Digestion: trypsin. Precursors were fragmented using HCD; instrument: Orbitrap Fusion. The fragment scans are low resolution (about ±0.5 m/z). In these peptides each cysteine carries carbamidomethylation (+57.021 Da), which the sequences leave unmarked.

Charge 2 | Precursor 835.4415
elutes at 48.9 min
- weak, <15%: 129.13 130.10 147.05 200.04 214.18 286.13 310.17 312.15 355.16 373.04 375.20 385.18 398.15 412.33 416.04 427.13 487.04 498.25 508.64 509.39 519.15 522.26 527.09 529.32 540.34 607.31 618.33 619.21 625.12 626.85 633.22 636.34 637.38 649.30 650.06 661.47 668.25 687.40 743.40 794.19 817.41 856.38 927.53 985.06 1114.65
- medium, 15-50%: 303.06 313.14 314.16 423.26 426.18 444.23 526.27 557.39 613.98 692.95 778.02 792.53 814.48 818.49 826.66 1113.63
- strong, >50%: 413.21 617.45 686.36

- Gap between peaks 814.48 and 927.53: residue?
  The spacing of 113.05 matches leucine or isoleucine (L/I), whose residue mass is 113.08.

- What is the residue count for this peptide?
  Length: 16 residues.

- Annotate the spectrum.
  147.05 -> y1 | 686.36 -> y6 | 814.48 -> y7 | 927.53 -> y8 | 1113.63 -> y10 | 613.98 -> y11(2+) | 649.30 -> y12(2+) | 692.95 -> y13(2+) | 778.02 -> y15(2+) | 286.13 -> b3 | 444.23 -> b5 | 743.40 -> b8 | 856.38 -> b9 | 129.13 -> y1-H2O | 355.16 -> b4-H2O | 426.18 -> b5-H2O | 529.32 -> a6 | 557.39 -> b6 or y10(2+) | 826.66 -> precursor-H2O(2+) | 427.13 -> b5-H2O 13C | 687.40 -> y6 13C | 1114.65 -> y10 13C

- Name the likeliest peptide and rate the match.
  DGLSAIGEIKPGQQEK
Probability correct: 0.99